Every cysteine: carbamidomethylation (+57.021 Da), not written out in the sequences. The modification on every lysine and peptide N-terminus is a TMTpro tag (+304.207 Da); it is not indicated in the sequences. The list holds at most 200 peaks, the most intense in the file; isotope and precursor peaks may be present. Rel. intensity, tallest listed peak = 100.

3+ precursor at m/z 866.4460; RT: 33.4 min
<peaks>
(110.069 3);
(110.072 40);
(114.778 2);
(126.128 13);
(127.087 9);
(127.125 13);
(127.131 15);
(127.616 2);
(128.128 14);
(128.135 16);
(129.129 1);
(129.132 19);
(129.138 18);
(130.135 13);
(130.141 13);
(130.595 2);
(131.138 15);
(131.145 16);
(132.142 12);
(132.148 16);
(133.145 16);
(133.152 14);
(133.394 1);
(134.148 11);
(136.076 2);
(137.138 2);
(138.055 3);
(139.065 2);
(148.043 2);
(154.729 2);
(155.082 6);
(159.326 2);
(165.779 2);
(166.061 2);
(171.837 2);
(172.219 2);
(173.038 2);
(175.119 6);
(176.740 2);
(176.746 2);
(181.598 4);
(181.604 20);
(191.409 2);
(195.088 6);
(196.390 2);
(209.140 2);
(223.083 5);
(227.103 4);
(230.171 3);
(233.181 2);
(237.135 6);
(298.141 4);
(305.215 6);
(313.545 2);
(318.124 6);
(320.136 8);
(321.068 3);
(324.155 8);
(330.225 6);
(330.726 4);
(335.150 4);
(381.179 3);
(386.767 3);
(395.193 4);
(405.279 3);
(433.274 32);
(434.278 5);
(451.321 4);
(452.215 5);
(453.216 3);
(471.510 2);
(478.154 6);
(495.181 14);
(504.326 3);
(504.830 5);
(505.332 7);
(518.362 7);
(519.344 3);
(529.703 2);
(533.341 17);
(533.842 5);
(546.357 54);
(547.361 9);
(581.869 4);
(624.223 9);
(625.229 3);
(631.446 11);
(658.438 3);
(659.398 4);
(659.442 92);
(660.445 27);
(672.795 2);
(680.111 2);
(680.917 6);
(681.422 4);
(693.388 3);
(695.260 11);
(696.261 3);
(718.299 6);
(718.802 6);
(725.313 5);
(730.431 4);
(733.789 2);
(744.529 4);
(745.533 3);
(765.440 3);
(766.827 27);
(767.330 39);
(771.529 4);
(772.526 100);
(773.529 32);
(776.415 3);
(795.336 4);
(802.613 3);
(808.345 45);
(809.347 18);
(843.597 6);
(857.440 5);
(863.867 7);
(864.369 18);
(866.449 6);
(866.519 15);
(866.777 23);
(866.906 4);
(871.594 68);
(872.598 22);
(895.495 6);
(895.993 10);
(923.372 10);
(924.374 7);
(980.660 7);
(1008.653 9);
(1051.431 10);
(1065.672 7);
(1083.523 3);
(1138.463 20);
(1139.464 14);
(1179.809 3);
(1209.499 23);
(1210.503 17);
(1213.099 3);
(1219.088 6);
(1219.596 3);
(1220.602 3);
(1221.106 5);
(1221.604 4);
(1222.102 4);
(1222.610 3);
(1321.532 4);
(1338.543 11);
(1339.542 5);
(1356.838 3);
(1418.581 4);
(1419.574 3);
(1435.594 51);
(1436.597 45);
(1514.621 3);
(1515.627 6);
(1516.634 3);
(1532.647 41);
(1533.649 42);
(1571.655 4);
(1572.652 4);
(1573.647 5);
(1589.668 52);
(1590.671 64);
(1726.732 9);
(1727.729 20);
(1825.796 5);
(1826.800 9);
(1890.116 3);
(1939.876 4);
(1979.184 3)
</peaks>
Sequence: QLIIVHGPPEASQDLAECCR, secure, 99%
Modified residues: only the fixed ones | Chemical formula: C104[13C]7H182N30[15N]2O35S2 | Calculated monoisotopic mass: 2596.3062 Da | Precursor mass error: +3.8 ppm | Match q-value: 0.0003 | From protein: Cleavage and polyadenylation specificity factor subunit 2 (Cpsf2, O35218) | Organism: Mus musculus | Neutral mass: 2596.316 Da
Peaks accounted for: 175.119 [y1 +R], 335.150 [y2 +C], 495.181 [y3 +C], 624.223 [y4 +E], 695.260 [y5 +A], 808.345 [y6 +L], 923.372 [y7 +D], 1051.431 [y8 +Q], 1138.463 [y9 +S], 1209.499 [y10 +A], 1338.543 [y11 +E], 1435.594 [y12 +P], 718.299 [y12²⁺], 1532.647 [y13 +P], 766.827 [y13²⁺], 1589.668 [y14 +G], 795.336 [y14²⁺], 1726.732 [y15 +H], 863.867 [y15²⁺], 1825.796 [y16 +V], 433.274 [b1 +Q], 546.357 [b2 +L], 659.442 [b3 +I], 772.526 [b4 +I], 871.594 [b5 +V], 1008.653 [b6 +H], 504.830 [b6²⁺], 1065.672 [b7 +G], 533.341 [b7²⁺], 581.869 [b8²⁺ +P], 730.431 [b11²⁺ +PEA], 895.495 [b14²⁺ +SQD], 318.124 [y2-NH3], 478.154 [y3-NH3], 1418.581 [y12-NH3], 1515.627 [y13-NH3], 1571.655 [y14-H2O], 765.440 [b12-NH3²⁺], 405.279 [a1], 518.362 [a2], 631.446 [a3], 744.529 [a4], 843.597 [a5], 980.660 [a6], 866.449 [parent³⁺], 127.087 [internal-GP-CO], 155.082 [internal-GP], 195.088 [internal-HG], 209.140 [internal-VH-CO], 227.103 [internal-PE], 237.135 [internal-VH], 298.141 [internal-PEA], 321.068 [internal-CC], 324.155 [internal-PPE], 381.179 [internal-GPPE], 395.193 [internal-PPEA], 110.072 [immonium H], 305.215 [tag ion], 126.128 [tag reporter], 127.125 [tag reporter], 127.131 [tag reporter], 128.128 [tag reporter], 128.135 [tag reporter], 129.129 [tag reporter], 129.132 [tag reporter], 129.138 [tag reporter], 130.135 [tag reporter], 130.141 [tag reporter], 131.138 [tag reporter], 131.145 [tag reporter], 132.142 [tag reporter], 132.148 [tag reporter], 133.145 [tag reporter], 133.152 [tag reporter], 134.148 [tag reporter], 434.278 [b1 13C], 533.842 [b7²⁺ 13C], 547.361 [b2 13C], 625.229 [y4 13C], 660.445 [b3 13C], 696.261 [y5 13C], 718.802 [y12²⁺ 13C], 745.533 [a4 13C], 767.330 [y13²⁺ 13C], 773.529 [b4 13C], 809.347 [y6 13C], 872.598 [b5 13C], 895.993 [b14²⁺ 13C], 924.374 [y7 13C], 1139.464 [y9 13C], 1210.503 [y10 13C], 1339.542 [y11 13C], 1419.574 [y12-NH3 13C], 1436.597 [y12 13C], 1516.634 [y13-NH3 13C], 1533.649 [y13 13C], 1572.652 [y14-H2O 13C], 1573.647 [y14-H2O 13C2], 1590.671 [y14 13C], 1826.800 [y16 13C]

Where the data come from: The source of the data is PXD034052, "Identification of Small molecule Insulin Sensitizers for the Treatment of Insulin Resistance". The sample was taken from Mus musculus. Proteins were digested with trypsin. Fragmentation was carried out by HCD, with Orbitrap Eclipse as the instrument.